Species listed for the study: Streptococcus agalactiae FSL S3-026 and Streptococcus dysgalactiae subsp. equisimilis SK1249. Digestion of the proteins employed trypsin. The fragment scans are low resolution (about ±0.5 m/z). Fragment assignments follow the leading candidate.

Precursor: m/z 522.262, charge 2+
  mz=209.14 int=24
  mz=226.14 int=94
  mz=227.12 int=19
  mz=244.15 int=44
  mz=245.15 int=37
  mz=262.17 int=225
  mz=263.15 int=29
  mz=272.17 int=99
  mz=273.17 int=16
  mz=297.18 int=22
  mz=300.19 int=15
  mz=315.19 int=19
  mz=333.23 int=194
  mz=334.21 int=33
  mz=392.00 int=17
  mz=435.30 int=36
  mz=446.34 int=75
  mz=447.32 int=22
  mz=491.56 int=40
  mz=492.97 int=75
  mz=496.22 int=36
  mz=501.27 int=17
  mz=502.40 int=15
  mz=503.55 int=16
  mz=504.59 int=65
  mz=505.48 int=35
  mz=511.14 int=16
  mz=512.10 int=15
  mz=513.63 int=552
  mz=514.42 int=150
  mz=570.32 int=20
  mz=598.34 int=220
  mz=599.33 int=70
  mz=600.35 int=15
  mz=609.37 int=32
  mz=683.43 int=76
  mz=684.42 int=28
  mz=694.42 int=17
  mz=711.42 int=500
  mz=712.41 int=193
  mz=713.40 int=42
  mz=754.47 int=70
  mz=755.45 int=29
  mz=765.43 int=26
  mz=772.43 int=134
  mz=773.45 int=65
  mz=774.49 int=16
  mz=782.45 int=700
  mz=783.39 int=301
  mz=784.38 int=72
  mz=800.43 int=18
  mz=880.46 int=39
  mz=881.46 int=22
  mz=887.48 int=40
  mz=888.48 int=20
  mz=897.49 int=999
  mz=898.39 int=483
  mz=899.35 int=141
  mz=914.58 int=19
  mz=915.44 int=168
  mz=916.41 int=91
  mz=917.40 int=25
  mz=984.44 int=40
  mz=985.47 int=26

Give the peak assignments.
[(262.17, "y2"), (272.17, "b2"), (333.23, "y3"), (435.30, "b3"), (446.34, "y4"), (447.32, "y4+i"), (513.63, "p-H2O^2"), (598.34, "b4"), (599.33, "b4+i"), (609.37, "y5"), (683.43, "a5"), (711.42, "b5"), (712.41, "b5+i"), (765.43, "b6-NH3"), (772.43, "y6"), (773.45, "y6+i"), (782.45, "b6"), (783.39, "b6+i"), (880.46, "b7-NH3"), (881.46, "b7-NH3+i"), (887.48, "y7"), (888.48, "y7+i"), (897.49, "b7"), (898.39, "b7+i")]

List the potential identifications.
RDYYLADK - 99%

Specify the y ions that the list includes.
y2, y3, y4, y5, y6 and y7.

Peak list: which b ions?
b2, b3, b4, b5, b6 and b7.